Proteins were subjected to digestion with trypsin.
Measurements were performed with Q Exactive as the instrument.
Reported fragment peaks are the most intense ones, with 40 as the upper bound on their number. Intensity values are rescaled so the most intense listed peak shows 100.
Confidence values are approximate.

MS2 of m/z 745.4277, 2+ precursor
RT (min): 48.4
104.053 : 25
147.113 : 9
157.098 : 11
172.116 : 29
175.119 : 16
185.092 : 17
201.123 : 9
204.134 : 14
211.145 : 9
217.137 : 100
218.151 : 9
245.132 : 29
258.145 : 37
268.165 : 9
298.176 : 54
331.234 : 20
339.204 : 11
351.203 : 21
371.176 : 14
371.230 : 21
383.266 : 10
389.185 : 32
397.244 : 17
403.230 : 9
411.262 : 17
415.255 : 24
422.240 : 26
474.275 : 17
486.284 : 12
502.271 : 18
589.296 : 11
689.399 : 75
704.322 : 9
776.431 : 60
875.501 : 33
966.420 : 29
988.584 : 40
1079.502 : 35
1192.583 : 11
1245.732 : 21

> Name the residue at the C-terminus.
It is lysine (K).

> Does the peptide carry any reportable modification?
Negative.

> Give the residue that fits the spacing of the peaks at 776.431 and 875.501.
Gap 99.070: valine (V), residue mass 99.068.

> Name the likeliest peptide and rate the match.
MISGILVSPGIAFGK
ID confidence: almost certain, 99%

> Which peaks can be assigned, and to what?
217.137 is a2, 689.399 is y7, 776.431 is y8, 988.584 is y10, 258.145 is internal-ISG, 875.501 is y9, 389.185 is b4, 245.132 is b2, 422.240 is y4, 104.053 is immonium M, 1245.732 is y13, 371.230 is internal-ISGI, 351.203 is y3, 502.271 is b5, 474.275 is a5, 185.092 is internal-SP, 397.244 is internal-LVSP, 204.134 is y2, 371.176 is b4-H2O, 486.284 is y10-NH3++, 339.204 is internal-PGIA, 157.098 is internal-SP-CO, 383.266 is internal-GILV, 268.165 is internal-PGI, 147.113 is y1, 201.123 is internal-IS

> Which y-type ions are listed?
y1, y2, y3, y4, y7, y8, y9, y10 and y13.

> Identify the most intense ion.
At m/z 217.137: a2, corresponding to the first 2 residues (MI), charge 1+, minus CO.

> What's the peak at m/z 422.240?
Ion y4 is the peak at m/z 422.240: the last 4 residues (AFGK), charge 1+.

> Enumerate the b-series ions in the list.
b2, b4 and b5.